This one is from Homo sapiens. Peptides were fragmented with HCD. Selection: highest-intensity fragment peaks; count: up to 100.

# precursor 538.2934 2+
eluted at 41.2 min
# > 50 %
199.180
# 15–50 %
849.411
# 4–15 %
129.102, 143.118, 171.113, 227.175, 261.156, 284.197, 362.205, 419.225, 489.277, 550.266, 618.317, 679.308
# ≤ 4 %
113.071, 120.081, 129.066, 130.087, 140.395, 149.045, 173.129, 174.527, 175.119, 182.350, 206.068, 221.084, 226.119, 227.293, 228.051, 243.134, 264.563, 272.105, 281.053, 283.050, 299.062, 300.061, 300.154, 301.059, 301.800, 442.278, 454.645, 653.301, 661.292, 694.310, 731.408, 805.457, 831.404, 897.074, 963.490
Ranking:
1) IIGLQ(deam)MGTNK, high
Matched intensity: 78%
Bonds covered: 7 of 9
Protein match: Calponin-1 (CNN1, P51911)
Position in protein: 163-172
Taxon: Homo sapiens
Order not fixed by the main ion series: N9-K10
Peak identities:
129.102,y1-18
130.087,y1-17
143.118,internal IG-28
171.113,internal IG
199.180,a2
227.175,b2
243.134,internal LQ(deam)
261.156,y2
284.197,b3
300.154,internal GLQ(deam)
362.205,y3
419.225,y4
550.266,y5
661.292,y6-18
679.308,y6
831.404,y8-18
849.411,y8